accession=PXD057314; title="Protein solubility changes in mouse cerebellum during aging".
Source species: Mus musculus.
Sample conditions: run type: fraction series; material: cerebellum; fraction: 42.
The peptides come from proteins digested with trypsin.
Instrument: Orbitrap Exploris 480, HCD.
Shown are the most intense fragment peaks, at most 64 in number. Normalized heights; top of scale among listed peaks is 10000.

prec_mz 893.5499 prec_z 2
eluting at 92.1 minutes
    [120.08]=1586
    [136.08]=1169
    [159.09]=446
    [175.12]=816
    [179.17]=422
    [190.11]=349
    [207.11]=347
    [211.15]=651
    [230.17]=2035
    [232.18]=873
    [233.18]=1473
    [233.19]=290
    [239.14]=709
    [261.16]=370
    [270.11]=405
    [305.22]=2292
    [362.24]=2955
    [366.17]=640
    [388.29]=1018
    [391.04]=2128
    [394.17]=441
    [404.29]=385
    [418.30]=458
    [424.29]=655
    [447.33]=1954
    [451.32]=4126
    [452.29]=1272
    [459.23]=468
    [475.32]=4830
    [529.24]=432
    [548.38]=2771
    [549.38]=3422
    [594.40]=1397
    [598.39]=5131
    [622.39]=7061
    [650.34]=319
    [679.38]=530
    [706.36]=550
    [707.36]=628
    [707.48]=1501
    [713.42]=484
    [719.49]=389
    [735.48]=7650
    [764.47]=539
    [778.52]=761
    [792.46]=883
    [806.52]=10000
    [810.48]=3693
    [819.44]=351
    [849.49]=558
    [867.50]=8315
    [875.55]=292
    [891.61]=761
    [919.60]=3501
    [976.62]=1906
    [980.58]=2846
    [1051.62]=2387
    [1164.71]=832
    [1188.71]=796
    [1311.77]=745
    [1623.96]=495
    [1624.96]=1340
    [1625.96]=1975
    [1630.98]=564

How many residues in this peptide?
Peptide length = 11 residues.

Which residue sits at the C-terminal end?
K, that is, lysine.

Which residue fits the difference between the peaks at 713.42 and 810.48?
The spacing comes out at 97.06. That corresponds to proline (P), residue mass 97.05.

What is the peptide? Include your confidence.
1. (+304.21)-GIFLAIGPDFK(+304.21) [confident, 99%]

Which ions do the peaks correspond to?
* 120.08 = imm F
* 261.16 = IF internal
* 270.11 = GPD internal
* 305.22 = whole tag
* 362.24 = b1
* 447.33 = a2
* 451.32 = y1
* 475.32 = b2
* 594.40 = a3
* 598.39 = y2
* 622.39 = b3
* 707.48 = a4
* 713.42 = y3
* 735.48 = b4
* 778.52 = a5
* 792.46 = y4-H2O
* 806.52 = b5
* 810.48 = y4
* 849.49 = y5-H2O
* 867.50 = y5
* 891.61 = a6
* 919.60 = b6
* 976.62 = b7
* 980.58 = y6
* 1051.62 = y7
* 1164.71 = y8
* 1188.71 = b9
* 1311.77 = y9

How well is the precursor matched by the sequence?
The computed m/z is 893.5416; the error is therefore +9.3 ppm.

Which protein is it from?
Glycerophosphocholine cholinephosphodiesterase ENPP6 (Enpp6, Q8BGN3), residues 365 to 375.